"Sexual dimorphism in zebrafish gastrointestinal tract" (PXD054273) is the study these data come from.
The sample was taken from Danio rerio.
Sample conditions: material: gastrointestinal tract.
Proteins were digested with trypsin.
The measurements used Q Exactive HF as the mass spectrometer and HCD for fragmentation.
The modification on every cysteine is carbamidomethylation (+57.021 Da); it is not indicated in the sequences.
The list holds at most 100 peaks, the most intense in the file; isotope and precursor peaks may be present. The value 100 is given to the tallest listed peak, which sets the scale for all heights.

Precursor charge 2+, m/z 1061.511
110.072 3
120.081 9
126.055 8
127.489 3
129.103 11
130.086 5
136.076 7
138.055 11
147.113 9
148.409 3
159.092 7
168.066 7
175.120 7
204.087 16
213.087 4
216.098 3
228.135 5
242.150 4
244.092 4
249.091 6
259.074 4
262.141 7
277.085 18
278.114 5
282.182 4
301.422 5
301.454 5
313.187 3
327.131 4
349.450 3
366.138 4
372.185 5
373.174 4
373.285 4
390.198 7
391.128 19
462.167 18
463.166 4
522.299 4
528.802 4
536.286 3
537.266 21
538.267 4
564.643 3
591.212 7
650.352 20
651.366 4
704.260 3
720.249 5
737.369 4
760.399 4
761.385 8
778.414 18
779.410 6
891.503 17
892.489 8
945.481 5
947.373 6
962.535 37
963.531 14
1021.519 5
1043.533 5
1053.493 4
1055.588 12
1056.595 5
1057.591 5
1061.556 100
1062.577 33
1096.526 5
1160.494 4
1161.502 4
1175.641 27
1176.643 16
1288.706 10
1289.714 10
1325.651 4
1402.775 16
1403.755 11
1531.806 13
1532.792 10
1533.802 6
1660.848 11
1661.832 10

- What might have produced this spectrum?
  M[Oxidation]ENAEENLNVALQLFQDK, near certain

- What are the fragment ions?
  {"147.113": "y1", "262.141": "y2", "390.198": "y3", "537.266": "y4", "650.352": "y5", "778.414": "y6", "891.503": "y7", "962.535": "y8", "1175.641": "y10", "1288.706": "y11", "1402.775": "y12", "1531.806": "y13", "1660.848": "y14", "277.085": "b2", "391.128": "b3", "462.167": "b4", "591.212": "b5", "720.249": "b6", "947.373": "b8", "1160.494": "b10", "129.103": "y1-18", "130.086": "y1-17", "372.185": "y3-18", "373.174": "y3-17", "760.399": "y6-18", "761.385": "y6-17", "522.299": "y9-18^2", "213.087": "b2-64", "259.074": "b2-18", "327.131": "b3-64", "249.091": "a2", "216.098": "internal EN-28", "228.135": "internal NL", "242.150": "internal LQ", "244.092": "internal EN", "313.187": "internal ALQ", "120.081": "imm F", "463.166": "b4 M+1", "538.267": "y4 M+1", "963.531": "y8 M+1", "1161.502": "b10 M+1", "1176.643": "y10 M+1", "1289.714": "y11 M+1"}

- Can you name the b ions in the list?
  b2, b3, b4, b5, b6, b8 and b10.

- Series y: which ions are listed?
  y1, y2, y3, y4, y5, y6, y7, y8, y10, y11, y12, y13 and y14.

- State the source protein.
  glutathione transferase (gstt1b, Q6PH41), residues 133 to 150.